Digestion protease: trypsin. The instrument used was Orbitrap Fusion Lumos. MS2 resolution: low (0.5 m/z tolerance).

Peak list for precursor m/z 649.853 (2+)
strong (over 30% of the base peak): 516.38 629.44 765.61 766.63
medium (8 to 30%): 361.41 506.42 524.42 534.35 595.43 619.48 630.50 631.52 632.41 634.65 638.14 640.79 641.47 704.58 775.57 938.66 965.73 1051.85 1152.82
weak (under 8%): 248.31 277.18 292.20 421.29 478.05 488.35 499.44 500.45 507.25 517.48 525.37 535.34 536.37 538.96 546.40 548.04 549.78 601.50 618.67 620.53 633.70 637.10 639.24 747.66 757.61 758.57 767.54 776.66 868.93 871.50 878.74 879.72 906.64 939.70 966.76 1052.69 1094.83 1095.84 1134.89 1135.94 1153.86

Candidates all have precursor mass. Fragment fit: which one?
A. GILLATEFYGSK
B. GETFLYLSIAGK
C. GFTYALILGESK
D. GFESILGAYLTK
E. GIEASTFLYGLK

Best fit: D
Count of matched b and y ions: 2 for A, 4 for B, 5 for C, 16 for D and 3 for E.

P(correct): 99%
Fragment matches: 248.31 -> y2; 361.41 -> y3; 524.42 -> y4; 595.43 -> y5; 765.61 -> y7; 878.74 -> y8; 965.73 -> y9; 1094.83 -> y10; 548.04 -> y10++; 421.29 -> b4; 534.35 -> b5; 704.58 -> b7; 775.57 -> b8; 938.66 -> b9; 1152.82 -> b11; 516.38 -> b5-H2O; 629.44 -> b6-H2O; 757.61 -> b8-H2O; 1134.89 -> b11-H2O; 619.48 -> a6; 506.42 -> a5 or y4-H2O; 640.79 -> parent-H2O++; 517.48 -> b5-H2O isotope; 525.37 -> y4 isotope; 535.34 -> b5 isotope; 630.50 -> b6-H2O isotope; 758.57 -> b8-H2O isotope; 766.63 -> y7 isotope; 776.66 -> b8 isotope; 939.70 -> b9 isotope; 966.76 -> y9 isotope; 1153.86 -> b11 isotope